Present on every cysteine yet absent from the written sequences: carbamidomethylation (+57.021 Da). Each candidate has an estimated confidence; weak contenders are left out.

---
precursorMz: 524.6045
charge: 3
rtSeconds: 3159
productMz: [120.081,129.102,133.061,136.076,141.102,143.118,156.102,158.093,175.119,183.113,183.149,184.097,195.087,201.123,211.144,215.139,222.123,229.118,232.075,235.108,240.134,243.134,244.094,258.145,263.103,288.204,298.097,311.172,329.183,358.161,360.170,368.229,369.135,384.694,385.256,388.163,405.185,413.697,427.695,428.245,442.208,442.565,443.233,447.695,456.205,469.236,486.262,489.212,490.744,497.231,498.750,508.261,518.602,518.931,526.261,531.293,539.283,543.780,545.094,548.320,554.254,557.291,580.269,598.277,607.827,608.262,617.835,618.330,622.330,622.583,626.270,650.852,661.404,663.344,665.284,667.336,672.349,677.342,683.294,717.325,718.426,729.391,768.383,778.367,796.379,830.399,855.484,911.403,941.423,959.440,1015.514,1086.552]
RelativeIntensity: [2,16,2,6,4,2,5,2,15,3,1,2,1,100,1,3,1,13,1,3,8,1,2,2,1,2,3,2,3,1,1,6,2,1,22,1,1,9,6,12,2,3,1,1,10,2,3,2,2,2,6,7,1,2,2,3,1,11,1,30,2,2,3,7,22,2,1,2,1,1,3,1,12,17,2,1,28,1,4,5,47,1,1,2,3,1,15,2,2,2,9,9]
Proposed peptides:
* DIEKACHGIYPLR: 99%
Modifications: only the fixed ones
Chemical formula: C69H110N20O20S
Mass error: -0.6 ppm
Intensity explained: 80%
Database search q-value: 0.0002
Taxon: Trichoplusia ni
Order taken from the database: D1-I2
Fragment assignments: 136.076 is Y immonium | 158.093 is y1-NH3 | 175.119 is y1 | 183.149 is int PL-CO | 195.087 is int HG | 201.123 is a2 | 211.144 is int PL | 215.139 is int IE-CO | 229.118 is b2 | 232.075 is int AC | 240.134 is int EK-H2O | 243.134 is int IE | 258.145 is int EK | 288.204 is y2 | 298.097 is int CH | 311.172 is int EKA-H2O | 329.183 is int EKA | 358.161 is b3 | 360.170 is int KAC | 368.229 is y3-NH3 | 369.135 is int ACH | 385.256 is y3 | 427.695 is b7++ | 428.245 is y7++ | 447.695 is b8-NH3++ | 456.205 is b8++ | 486.262 is b4 | 489.212 is int EKAC | 497.231 is int KACH | 508.261 is y8++ | 518.602 is prec-H2O+++ | 518.931 is prec-NH3+++ | 531.293 is y4-NH3 | 539.283 is b5-H2O | 543.780 is y9++ | 548.320 is y4 | 557.291 is b5 | 607.827 is y10++ | 661.404 is y5 | 663.344 is y11-H2O++ | 672.349 is y11++ | 717.325 is b6 | 718.426 is y6 | 855.484 is y7 | 911.403 is b8 | 1015.514 is y8 | 1086.552 is y9

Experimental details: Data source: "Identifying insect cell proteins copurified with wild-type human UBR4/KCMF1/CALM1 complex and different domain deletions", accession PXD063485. Sample species: Trichoplusia ni. Sample details: strain: High Five cells; material: purified recombinant human UBR4/KCMF1/CALM1 complex with copurified insect proteins; extract: HisTrap affinity and size-exclusion purification. Digestion enzyme: Asp-N. The instrument was Orbitrap Exploris 480, and the fragmentation method was HCD.